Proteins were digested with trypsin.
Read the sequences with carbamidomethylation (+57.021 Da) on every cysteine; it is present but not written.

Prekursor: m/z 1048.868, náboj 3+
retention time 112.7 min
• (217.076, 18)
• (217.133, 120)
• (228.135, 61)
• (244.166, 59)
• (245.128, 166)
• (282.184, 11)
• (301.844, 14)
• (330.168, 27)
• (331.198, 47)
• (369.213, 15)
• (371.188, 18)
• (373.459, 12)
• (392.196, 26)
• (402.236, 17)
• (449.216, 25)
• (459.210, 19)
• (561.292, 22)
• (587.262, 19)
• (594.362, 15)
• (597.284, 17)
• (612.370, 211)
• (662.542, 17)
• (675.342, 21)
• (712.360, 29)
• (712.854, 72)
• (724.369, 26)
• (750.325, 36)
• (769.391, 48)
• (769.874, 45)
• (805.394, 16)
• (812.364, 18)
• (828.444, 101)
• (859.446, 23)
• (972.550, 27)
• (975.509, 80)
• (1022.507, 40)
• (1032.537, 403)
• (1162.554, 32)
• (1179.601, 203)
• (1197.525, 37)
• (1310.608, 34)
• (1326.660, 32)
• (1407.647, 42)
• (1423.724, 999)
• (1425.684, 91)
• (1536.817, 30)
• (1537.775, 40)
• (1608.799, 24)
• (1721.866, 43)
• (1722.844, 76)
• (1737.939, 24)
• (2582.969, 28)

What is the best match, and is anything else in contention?
- TDIEQYKN[+0.9840]GFINLALPFFGFSEPIASPK, probability 90%

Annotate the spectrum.
internal PF-CO 217.133
internal IN 228.135
y2 244.166
internal PF 245.128
b3 330.168
y3 331.198
internal PIAS 369.213
internal PFF 392.196
y4 402.236
internal PFFG 449.216
b4 459.210
b5 587.262
y6-H2O 594.362
y6 612.370
y13++ 712.360
b6 750.325
b13++ 769.391
y8 828.444
y9 975.509
y10 1032.537
y11 1179.601
b10 1197.525
b11 1310.608
y12 1326.660
b12-NH3 1407.647
y13 1423.724
y14 1536.817
b13 1537.775
b14 1608.799
b15 1721.866

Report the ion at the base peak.
The peak at m/z 1423.724 comes from y13, that is, the last 13 residues (PFFGFSEPIASPK), charge 1+.

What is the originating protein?
Ubiquitin-activating enzyme E1 1 (SMACR_01774, A0A8S9A3E3), residues 897 to 924.

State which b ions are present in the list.
b3, b4, b5, b6, b10, b11, b13, b14 and b15.